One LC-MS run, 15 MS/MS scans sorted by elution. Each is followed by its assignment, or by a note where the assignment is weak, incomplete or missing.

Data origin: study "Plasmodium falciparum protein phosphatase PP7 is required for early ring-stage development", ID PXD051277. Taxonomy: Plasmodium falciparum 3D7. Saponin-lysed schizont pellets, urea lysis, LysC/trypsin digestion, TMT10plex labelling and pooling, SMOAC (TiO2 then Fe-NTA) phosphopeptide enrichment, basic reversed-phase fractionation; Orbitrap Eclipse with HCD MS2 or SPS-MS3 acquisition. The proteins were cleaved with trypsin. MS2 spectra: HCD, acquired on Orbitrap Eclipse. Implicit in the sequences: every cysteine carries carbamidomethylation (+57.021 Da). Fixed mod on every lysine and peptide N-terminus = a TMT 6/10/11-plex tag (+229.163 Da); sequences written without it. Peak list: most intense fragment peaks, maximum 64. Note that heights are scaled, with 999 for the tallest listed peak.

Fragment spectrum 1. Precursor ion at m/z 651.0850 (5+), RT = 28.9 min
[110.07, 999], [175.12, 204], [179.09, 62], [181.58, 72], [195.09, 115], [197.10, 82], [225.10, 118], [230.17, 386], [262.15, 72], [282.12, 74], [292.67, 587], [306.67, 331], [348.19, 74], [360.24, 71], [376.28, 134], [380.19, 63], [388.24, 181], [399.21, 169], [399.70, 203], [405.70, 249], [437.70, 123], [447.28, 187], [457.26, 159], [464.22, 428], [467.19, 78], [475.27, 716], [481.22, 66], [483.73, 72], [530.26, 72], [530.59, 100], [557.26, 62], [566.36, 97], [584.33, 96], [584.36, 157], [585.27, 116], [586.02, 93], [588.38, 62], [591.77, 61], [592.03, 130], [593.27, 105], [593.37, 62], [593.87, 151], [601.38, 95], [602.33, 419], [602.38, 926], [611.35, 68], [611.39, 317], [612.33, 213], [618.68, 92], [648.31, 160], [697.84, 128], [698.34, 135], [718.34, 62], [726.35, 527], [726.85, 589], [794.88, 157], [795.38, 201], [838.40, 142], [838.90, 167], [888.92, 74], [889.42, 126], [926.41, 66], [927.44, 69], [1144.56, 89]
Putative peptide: GTSHM[Oxidation]DSSSNQTSHGVIS[Phospho]ADEGRGEHSR (confident)
Backbone bonds with an ion: 13 of 27
Ion assignments:
110.07,H immonium
175.12,y1
195.09,internal HG
197.10,internal SH-CO
225.10,internal SH
230.17,whole tag
262.15,y2
282.12,internal SHG
306.67,b4(2+)
360.24,a2
380.19,b5(2+)
388.24,b2
399.21,y3
399.70,y7(2+)
437.70,b6(2+)
447.28,a3
457.26,b3-H2O
464.22,y8(2+)
475.27,b3
481.22,b7(2+)
557.26,y10(2+)
584.33,a4
585.27,y5
591.77,y11-H3PO4(2+)
612.33,b4
648.31,y12-H3PO4(2+)
697.84,y13-H3PO4(2+)
698.34,y13-H3PO4(2+) M+1
726.35,y14-H3PO4(2+)
726.85,y14-H3PO4(2+) M+1
794.88,y15-H3PO4(2+)
795.38,y15-H3PO4(2+) M+1
838.40,y16-H3PO4(2+)
838.90,y16-H3PO4(2+) M+1
888.92,y17-H3PO4(2+)
889.42,y17-H3PO4(2+) M+1
927.44,y8

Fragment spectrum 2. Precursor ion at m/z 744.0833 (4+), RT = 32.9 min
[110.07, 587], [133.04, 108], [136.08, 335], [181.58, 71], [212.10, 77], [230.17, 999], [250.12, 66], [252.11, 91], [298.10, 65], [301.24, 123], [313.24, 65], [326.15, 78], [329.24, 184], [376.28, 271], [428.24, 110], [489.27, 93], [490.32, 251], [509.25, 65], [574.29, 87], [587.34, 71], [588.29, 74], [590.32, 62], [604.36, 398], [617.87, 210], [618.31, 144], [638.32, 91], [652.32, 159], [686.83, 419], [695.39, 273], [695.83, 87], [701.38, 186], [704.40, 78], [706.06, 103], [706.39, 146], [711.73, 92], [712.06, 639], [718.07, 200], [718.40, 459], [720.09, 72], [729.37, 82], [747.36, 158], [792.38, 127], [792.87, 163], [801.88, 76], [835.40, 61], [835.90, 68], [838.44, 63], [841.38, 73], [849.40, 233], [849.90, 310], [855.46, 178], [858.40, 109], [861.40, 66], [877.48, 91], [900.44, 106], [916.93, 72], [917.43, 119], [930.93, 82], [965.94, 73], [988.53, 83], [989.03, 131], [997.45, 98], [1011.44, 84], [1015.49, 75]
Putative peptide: VCEENRGTQS[Phospho]PNNYCHNNNK (confident)
Backbone bonds with an ion: 14 of 19
Ion assignments:
110.07,H immonium
133.04,C(cam) immonium
136.08,Y immonium
212.10,internal PN
230.17,whole tag
252.11,internal HN
298.10,internal CH
301.24,a1
326.15,internal PNN
329.24,b1
376.28,y1
428.24,y5(2+)
489.27,b2
490.32,y2
509.25,b6(2+)
587.34,y3-NH3
588.29,b8(2+)
590.32,a3
604.36,y3
618.31,b3
652.32,b9(2+)
686.83,b10-H3PO4(2+)
701.38,y4-NH3
718.40,y4
747.36,b4
792.38,b12-H3PO4(2+)
792.87,b12-H3PO4(2+) M+1
838.44,y5-NH3
849.40,b13-H3PO4(2+)
849.90,b13-H3PO4(2+) M+1
855.46,y5
861.40,b5
930.93,b14-H3PO4(2+)
1015.49,y6

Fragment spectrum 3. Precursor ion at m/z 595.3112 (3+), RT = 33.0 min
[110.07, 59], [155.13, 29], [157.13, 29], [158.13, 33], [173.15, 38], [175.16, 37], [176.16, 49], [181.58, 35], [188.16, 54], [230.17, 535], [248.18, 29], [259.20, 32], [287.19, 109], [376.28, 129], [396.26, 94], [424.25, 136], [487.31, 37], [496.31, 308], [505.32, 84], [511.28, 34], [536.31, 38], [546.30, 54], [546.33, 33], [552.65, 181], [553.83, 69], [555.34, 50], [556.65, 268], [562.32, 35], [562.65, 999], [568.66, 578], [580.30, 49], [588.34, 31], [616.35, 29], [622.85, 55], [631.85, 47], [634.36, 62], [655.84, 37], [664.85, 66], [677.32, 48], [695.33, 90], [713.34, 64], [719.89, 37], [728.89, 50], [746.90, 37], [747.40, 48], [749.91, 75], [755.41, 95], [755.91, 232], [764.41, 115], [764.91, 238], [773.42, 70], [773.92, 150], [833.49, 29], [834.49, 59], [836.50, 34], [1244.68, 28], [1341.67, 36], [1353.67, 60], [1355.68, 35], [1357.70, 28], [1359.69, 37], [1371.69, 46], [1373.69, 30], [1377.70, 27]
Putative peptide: GHSS[Phospho]DKEEK (confident)
Backbone bonds with an ion: 8 of 8
Ion assignments:
110.07,H immonium
230.17,whole tag
259.20,a1
287.19,b1
376.28,y1
396.26,a2
424.25,b2
487.31,y2-H2O
496.31,y4(2+)
505.32,y2
511.28,b3
553.83,y5(2+)
562.65,prec-H3PO4(3+)
580.30,b4-H3PO4
588.34,y6-H3PO4(2+)
616.35,y3-H2O
631.85,y7-H3PO4(2+)
634.36,y3
655.84,b8-H3PO4(2+)
695.33,b5-H3PO4

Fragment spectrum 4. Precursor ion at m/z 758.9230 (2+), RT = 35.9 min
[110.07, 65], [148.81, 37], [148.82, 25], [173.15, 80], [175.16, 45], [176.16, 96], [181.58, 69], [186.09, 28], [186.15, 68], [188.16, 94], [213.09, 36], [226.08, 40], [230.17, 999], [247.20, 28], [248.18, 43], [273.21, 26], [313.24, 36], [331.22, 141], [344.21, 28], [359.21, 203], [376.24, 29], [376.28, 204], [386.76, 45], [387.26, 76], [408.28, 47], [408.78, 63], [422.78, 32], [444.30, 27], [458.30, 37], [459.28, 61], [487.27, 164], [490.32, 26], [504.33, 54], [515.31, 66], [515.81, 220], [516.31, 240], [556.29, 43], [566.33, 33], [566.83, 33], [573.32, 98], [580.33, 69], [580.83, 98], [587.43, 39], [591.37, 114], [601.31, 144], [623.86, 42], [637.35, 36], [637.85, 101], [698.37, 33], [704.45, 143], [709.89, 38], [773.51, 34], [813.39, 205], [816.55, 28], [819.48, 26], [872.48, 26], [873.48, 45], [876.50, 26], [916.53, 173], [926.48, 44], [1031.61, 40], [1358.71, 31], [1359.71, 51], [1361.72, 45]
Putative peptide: EQNPDLSQK (confident)
Backbone bonds with an ion: 8 of 8
Ion assignments:
230.17,whole tag
331.22,a1
344.21,y4-NH3(2+)
359.21,b1
376.28,y1
459.28,a2
487.27,b2
504.33,y2
573.32,a3
591.37,y3
601.31,b3
698.37,b4
704.45,y4
813.39,b5
819.48,y5
916.53,y6
926.48,b6

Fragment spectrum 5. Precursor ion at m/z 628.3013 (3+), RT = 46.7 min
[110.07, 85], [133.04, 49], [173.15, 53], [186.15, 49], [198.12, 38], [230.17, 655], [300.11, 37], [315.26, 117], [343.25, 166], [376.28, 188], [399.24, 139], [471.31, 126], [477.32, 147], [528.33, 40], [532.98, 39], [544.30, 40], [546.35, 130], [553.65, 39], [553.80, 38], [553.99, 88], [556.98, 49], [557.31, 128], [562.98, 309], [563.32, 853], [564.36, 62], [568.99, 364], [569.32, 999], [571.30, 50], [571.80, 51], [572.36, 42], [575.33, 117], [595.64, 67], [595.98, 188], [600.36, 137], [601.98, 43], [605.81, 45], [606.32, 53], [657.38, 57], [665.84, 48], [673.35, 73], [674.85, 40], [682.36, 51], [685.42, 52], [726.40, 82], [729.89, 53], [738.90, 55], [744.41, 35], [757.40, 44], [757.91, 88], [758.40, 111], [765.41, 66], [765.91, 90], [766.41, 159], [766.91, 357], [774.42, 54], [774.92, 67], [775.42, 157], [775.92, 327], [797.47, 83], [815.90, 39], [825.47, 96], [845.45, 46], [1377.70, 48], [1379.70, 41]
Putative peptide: LQEGS[Phospho]VCRS[Phospho]TK (fairly confident)
Backbone bonds with an ion: 6 of 10
Ion assignments:
133.04,C(cam) immonium
230.17,whole tag
315.26,a1
343.25,b1
376.28,y1
471.31,b2
477.32,y2
546.35,y3-H3PO4
571.30,b8-H3PO4(2+)
571.80,b8-H3PO4(2+) M+1
572.36,a3
595.64,prec-H3PO4(3+)
600.36,b3
657.38,b4
726.40,b5-H3PO4
825.47,b6-H3PO4

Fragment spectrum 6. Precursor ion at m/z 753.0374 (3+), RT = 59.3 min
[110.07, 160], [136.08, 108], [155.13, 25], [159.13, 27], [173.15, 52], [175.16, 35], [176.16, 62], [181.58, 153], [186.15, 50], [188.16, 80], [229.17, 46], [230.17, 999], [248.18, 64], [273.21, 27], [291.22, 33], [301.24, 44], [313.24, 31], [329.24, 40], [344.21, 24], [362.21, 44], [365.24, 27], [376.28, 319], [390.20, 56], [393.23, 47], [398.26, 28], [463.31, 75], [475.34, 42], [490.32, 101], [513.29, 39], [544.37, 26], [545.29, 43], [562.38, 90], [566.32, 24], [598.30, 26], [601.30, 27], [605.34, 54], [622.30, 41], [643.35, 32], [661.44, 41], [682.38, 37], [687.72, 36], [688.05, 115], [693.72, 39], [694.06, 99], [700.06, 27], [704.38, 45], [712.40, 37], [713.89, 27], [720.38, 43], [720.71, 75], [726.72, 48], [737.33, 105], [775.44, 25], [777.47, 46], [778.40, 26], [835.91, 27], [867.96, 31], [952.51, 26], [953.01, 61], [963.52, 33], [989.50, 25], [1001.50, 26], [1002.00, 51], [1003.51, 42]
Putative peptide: YNDDIKYS[Phospho]DDNK (tentative); or YNDDIKY[Phospho]SDDNK (tentative)
The site of the modification is ambiguous.
Ion assignments, taking the likeliest candidate:
136.08,Y immonium
230.17,whole tag
365.24,a1
376.28,y1
393.23,b1
490.32,y2
605.34,y3
622.30,b3
720.38,y4
737.33,b4

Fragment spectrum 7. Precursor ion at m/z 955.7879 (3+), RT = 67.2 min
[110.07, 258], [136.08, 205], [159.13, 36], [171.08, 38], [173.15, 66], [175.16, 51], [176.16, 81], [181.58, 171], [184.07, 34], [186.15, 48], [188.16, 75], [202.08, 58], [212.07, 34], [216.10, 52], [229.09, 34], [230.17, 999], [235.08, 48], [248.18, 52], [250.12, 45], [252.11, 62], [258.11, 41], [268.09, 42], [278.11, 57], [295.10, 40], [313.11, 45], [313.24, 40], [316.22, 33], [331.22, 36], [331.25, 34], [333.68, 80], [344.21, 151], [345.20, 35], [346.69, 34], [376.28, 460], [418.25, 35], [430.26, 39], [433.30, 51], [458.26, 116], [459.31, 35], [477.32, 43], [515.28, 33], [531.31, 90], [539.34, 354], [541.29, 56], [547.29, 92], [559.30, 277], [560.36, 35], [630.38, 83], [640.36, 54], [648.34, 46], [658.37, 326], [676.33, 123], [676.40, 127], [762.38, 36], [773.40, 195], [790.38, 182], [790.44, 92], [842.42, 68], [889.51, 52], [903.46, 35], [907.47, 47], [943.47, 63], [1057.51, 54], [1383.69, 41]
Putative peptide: NNTVDS[Phospho]TNNTIYNSEVNHYK (leaning); or NNTVDST[Phospho]NNTIYNSEVNHYK (doubtful); or NNTVDSTNNTIY[Phospho]NSEVNHYK (doubtful); or NNTVDSTNNT[Phospho]IYNSEVNHYK (doubtful)
The site of the modification is ambiguous.
Ion assignments, taking the likeliest candidate:
110.07,H immonium
136.08,Y immonium
184.07,internal NS-H2O
202.08,internal NS
216.10,internal NT
229.09,internal NN
230.17,whole tag
250.12,internal YN-CO
252.11,internal NH
278.11,internal YN
316.22,a1
344.21,b1
376.28,y1
430.26,a2
458.26,b2
531.31,a3
539.34,y2
541.29,b3-H2O
559.30,b3
630.38,a4
640.36,b4-H2O
658.37,b4
676.40,y3
773.40,b5
790.44,y4
842.42,b6-H3PO4
889.51,y5
943.47,b7-H3PO4
1057.51,b8-H3PO4

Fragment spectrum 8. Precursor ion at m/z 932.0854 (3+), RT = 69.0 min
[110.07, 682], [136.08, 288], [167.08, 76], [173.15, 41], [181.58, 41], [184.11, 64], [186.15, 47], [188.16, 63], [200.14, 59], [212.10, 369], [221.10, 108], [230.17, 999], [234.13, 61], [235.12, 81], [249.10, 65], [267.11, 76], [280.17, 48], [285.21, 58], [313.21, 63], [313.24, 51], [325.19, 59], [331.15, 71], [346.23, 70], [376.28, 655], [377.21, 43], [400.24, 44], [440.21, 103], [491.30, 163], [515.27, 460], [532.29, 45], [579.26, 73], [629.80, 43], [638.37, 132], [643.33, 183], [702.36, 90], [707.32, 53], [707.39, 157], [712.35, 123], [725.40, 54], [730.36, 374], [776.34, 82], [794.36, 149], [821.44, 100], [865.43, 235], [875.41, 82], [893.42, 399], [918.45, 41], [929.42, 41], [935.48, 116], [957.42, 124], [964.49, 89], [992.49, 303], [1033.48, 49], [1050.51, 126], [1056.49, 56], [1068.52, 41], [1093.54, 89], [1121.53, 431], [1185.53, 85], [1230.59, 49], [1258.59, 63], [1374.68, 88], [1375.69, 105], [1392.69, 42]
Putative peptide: M[Oxidation]SDQSYVEHPNIDNNS[Phospho]FDK (confident)
Backbone bonds with an ion: 10 of 18
Ion assignments:
110.07,H immonium
136.08,Y immonium
230.17,whole tag
325.19,internal PNI
376.28,y1
377.21,b1
400.24,b2-CH4SO
440.21,internal PNID
491.30,y2
515.27,b3-CH4SO
579.26,b3
638.37,y3
643.33,b4-CH4SO
707.32,b4
707.39,y4-H3PO4
730.36,b5-CH4SO
776.34,b5-H2O
794.36,b5
821.44,y5-H3PO4
893.42,b6-CH4SO
929.42,b14-H2O(2+)
935.48,y6-H3PO4
957.42,b6
992.49,b7-CH4SO
1050.51,y7-H3PO4
1056.49,b7
1121.53,b8-CH4SO
1185.53,b8
1258.59,b9-CH4SO
1374.68,y10-H3PO4
1375.69,y10-H3PO4 M+1

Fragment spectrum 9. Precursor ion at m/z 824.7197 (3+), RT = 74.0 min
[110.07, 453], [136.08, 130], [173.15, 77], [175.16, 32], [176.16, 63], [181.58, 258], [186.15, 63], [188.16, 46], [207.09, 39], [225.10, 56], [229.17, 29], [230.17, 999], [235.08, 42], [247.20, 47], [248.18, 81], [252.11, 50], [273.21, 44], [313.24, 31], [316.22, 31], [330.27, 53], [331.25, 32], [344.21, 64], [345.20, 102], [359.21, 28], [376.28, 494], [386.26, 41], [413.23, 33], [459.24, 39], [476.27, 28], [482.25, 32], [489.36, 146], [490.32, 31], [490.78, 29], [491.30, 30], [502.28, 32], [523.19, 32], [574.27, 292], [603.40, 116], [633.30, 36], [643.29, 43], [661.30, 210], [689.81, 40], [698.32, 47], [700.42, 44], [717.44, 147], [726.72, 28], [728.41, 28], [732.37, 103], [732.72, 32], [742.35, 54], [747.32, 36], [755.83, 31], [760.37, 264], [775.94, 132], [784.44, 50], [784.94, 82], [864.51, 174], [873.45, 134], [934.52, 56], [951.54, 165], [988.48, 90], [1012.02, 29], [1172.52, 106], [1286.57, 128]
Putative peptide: DNDSVIDS[Phospho]DNHSFNNLK (confident)
Backbone bonds with an ion: 13 of 16
Ion assignments:
110.07,H immonium
207.09,internal HS-H2O
225.10,internal HS
230.17,whole tag
252.11,internal NH
345.20,b1
376.28,y1
459.24,b2
489.36,y2
574.27,b3
603.40,y3
633.30,a4
643.29,b4-H2O
661.30,b4
700.42,y4-NH3
717.44,y4
732.37,a5
742.35,b5-H2O
755.83,b12-H3PO4(2+)
760.37,b5
864.51,y5
873.45,b6
934.52,y6-NH3
951.54,y6
988.48,b7
1172.52,b9-H3PO4
1286.57,b10-H3PO4

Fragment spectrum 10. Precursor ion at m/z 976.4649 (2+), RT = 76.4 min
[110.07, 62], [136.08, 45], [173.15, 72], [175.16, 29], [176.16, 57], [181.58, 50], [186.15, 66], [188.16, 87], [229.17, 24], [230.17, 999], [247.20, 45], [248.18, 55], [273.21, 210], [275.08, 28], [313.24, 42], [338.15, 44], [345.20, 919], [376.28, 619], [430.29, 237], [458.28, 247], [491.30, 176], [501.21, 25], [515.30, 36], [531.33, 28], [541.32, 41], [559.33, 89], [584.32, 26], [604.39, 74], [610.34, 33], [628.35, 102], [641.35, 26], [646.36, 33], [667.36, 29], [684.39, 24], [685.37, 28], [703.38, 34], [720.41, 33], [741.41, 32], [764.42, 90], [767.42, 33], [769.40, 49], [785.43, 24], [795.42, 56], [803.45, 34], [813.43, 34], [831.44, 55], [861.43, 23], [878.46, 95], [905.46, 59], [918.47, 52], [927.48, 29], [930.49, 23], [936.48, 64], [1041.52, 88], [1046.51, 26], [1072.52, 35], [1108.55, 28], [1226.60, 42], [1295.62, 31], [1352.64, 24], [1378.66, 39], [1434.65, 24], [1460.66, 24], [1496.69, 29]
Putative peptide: DITS[Phospho]GQYNCIDK (fairly confident); or DITSGQY[Phospho]NCIDK (doubtful)
The site of the modification is ambiguous.
Backbone bonds with an ion: 10 of 11
Ion assignments, taking the likeliest candidate:
136.08,Y immonium
230.17,whole tag
275.08,internal NC
345.20,b1
376.28,y1
430.29,a2
458.28,b2
491.30,y2
531.33,a3
541.32,b3-H2O
559.33,b3
604.39,y3
628.35,b4-H3PO4
685.37,b5-H3PO4
764.42,y4
813.43,b6-H3PO4
861.43,y5-NH3
878.46,y5
927.48,prec-H3PO4(2+)
1041.52,y6
1226.60,y8
1295.62,y9-H3PO4

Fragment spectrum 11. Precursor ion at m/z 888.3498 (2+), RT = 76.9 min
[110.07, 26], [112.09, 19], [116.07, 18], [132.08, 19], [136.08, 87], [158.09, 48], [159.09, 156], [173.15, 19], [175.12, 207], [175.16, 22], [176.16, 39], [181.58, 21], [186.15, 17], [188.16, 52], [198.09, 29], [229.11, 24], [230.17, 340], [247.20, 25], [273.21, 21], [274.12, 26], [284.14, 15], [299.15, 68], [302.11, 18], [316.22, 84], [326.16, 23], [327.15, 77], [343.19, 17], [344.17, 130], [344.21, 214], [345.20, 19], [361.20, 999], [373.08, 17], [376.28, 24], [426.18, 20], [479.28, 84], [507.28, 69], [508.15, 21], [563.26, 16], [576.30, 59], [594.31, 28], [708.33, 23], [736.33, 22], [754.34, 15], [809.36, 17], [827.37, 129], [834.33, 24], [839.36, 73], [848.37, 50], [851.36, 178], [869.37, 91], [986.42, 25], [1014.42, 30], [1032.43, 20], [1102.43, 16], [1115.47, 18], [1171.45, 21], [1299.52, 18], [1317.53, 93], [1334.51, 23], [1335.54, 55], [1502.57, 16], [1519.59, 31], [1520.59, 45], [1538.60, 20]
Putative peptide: NYS[Phospho]CDYTSDWR (fairly confident); or NYSCDYT[Phospho]SDWR (doubtful)
The site of the modification is ambiguous.
Backbone bonds with an ion: 7 of 10
Ion assignments, taking the likeliest candidate:
112.09,R-NH3 immonium
136.08,Y immonium
158.09,y1-NH3
159.09,W immonium
175.12,y1
230.17,whole tag
274.12,internal DW-CO
302.11,internal DW
316.22,a1
343.19,y2-H2O
344.17,y2-NH3
344.21,b1
361.20,y2
479.28,a2
507.28,b2
563.26,y4
576.30,b3-H3PO4
736.33,b4-H3PO4
809.36,y6-H2O
827.37,y6
839.36,prec-H3PO4(2+)
851.36,b5-H3PO4
1014.42,b6-H3PO4
1102.43,y8
1115.47,b7-H3PO4
1171.45,y9-H3PO4
1317.53,b9-H3PO4
1334.51,y10-H3PO4

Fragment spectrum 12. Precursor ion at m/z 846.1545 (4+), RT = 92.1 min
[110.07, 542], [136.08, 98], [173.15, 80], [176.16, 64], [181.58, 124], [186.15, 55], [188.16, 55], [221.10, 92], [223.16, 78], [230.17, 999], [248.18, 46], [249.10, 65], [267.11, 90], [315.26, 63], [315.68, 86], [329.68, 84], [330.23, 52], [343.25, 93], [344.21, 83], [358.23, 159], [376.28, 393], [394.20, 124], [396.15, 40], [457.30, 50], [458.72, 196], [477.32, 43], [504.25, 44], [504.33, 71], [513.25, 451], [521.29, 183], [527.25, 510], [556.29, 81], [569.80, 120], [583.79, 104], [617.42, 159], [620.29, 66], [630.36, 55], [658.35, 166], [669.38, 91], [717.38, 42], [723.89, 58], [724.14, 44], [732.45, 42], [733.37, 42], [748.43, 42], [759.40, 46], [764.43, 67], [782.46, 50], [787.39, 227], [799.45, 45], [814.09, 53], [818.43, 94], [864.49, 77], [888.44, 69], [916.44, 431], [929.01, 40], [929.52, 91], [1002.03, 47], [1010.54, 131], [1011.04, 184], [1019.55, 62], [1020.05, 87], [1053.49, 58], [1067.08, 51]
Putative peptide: QYHEEHIYESLGS[Phospho]KDS[Phospho]QDLQK (tentative); or QYHEEHIYES[Phospho]LGSKDS[Phospho]QDLQK (doubtful); or QYHEEHIY[Phospho]ESLGSKDS[Phospho]QDLQK (doubtful); or QYHEEHIYES[Phospho]LGS[Phospho]KDSQDLQK (doubtful)
The site of the modification is ambiguous.
Ion assignments, taking the likeliest candidate:
110.07,H immonium
136.08,Y immonium
230.17,whole tag
249.10,internal HE-H2O
267.11,internal HE
329.68,b3(2+)
330.23,a1
358.23,b1
376.28,y1
394.20,b4(2+)
396.15,internal HEE
458.72,b5(2+)
504.33,y2
521.29,b2
527.25,b6(2+)
583.79,b7(2+)
617.42,y3
630.36,a3
658.35,b3
732.45,y4
759.40,a4
787.39,b4
888.44,a5
916.44,b5
1053.49,b6

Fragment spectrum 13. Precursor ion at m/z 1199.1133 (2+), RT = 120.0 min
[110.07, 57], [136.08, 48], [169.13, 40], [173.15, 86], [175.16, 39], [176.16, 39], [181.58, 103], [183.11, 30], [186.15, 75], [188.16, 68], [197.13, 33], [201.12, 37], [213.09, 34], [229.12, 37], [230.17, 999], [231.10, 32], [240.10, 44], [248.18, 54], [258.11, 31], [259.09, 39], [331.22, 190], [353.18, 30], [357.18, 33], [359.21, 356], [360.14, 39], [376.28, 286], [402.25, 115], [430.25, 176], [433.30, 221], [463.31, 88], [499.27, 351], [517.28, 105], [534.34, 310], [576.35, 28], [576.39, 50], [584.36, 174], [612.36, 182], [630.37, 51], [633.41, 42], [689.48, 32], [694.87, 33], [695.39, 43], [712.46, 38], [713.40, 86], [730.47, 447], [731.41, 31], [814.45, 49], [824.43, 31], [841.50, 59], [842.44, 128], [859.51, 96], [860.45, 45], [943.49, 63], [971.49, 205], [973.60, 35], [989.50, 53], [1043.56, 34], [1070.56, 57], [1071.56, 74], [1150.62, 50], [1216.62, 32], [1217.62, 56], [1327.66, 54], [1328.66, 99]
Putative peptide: EASIT[Phospho]EEVEQIEPVTGK (confident)
Backbone bonds with an ion: 10 of 16
Ion assignments:
169.13,internal PV-CO
183.11,internal SI-H2O
197.13,internal PV
201.12,internal SI
229.12,internal EV
230.17,whole tag
231.10,internal EE-CO
240.10,internal EQ-H2O
258.11,internal EQ
259.09,internal EE
331.22,a1
357.18,internal VEQ
359.21,b1
376.28,y1
402.25,a2
430.25,b2
433.30,y2
499.27,b3-H2O
517.28,b3
534.34,y3
612.36,b4-H2O
630.37,b4
633.41,y4
712.46,y5-H2O
713.40,b5-H3PO4
730.47,y5
841.50,y6-H2O
842.44,b6-H3PO4
859.51,y6
971.49,b7-H3PO4
1070.56,b8-H3PO4
1071.56,b8-H3PO4 M+1
1327.66,b10-H3PO4

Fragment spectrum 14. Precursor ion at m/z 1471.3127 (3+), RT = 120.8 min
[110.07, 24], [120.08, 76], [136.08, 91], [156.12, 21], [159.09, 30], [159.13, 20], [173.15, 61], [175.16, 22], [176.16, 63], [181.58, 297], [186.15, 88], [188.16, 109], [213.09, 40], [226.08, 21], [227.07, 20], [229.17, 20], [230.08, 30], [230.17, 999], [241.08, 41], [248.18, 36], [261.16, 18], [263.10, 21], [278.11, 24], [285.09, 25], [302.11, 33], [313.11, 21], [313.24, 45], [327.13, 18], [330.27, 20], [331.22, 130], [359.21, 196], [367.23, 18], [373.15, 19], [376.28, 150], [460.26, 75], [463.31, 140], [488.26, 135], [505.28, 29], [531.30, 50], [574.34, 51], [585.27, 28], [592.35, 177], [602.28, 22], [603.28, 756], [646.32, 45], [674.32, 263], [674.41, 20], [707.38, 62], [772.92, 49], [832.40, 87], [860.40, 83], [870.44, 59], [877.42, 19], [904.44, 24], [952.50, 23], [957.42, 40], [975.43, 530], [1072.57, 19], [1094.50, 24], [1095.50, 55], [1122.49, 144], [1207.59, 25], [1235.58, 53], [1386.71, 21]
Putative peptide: EEDAWDFLYNDNTEEDNQES[Phospho]DTTNKYDESK (doubtful); or EEDAWDFLYNDNTEEDNQESDT[Phospho]TNKYDESK (doubtful); or EEDAWDFLY[Phospho]NDNTEEDNQESDTTNKYDESK (doubtful); or EEDAWDFLYNDNT[Phospho]EEDNQESDTTNKYDESK (doubtful)
The site of the modification is ambiguous.
Ion assignments, taking the likeliest candidate:
120.08,F immonium
136.08,Y immonium
159.09,W immonium
230.08,internal ND
230.17,whole tag
261.16,internal FL
263.10,internal DF
278.11,internal YN
302.11,internal WD
331.22,a1
359.21,b1
373.15,internal DAW
376.28,y1
460.26,a2
463.31,y2
488.26,b2
574.34,y3-H2O
585.27,b3-H2O
592.35,y3
603.28,b3
646.32,a4
674.32,b4
674.41,internal TTNK
707.38,y4
832.40,a5
860.40,b5
870.44,y5
957.42,b6-H2O
975.43,b6
1094.50,a7
1122.49,b7
1207.59,a8
1235.58,b8

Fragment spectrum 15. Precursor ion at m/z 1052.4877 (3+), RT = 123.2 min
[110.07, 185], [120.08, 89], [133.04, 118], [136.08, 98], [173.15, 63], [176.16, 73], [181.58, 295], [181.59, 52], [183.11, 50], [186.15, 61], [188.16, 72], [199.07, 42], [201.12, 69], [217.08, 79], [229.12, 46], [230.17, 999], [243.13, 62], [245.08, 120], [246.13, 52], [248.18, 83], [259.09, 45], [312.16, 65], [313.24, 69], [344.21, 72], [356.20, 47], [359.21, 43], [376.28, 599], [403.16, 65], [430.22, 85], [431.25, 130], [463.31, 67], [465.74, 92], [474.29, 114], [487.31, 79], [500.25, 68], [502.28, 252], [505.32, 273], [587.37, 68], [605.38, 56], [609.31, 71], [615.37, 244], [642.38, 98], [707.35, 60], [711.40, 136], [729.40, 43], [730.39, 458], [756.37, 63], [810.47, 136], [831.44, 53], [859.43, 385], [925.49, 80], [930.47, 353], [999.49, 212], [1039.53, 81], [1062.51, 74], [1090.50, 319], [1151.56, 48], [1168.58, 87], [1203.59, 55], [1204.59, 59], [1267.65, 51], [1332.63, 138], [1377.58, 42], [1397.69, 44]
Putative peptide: SNALDEACLELSEEVENDVS[Phospho]HEK (confident)
Backbone bonds with an ion: 12 of 22
Ion assignments:
110.07,H immonium
133.04,C(cam) immonium
183.11,internal LS-H2O
199.07,internal SE-H2O
201.12,internal LS
217.08,internal SE
229.12,internal LD
230.17,whole tag
243.13,internal LE
245.08,internal DE
259.09,internal EE
356.20,y4-H3PO4(2+)
376.28,y1
403.16,internal CLE
431.25,b2
474.29,a3
487.31,y2-H2O
502.28,b3
505.32,y2
587.37,a4
615.37,b4
642.38,y3
711.40,y4-H3PO4
730.39,b5
810.47,y5-H3PO4
831.44,a6
859.43,b6
925.49,y6-H3PO4
930.47,b7
1039.53,y7-H3PO4
1062.51,a8
1090.50,b8
1168.58,y8-H3PO4
1203.59,b9
1204.59,b9 M+1
1267.65,y9-H3PO4
1332.63,b10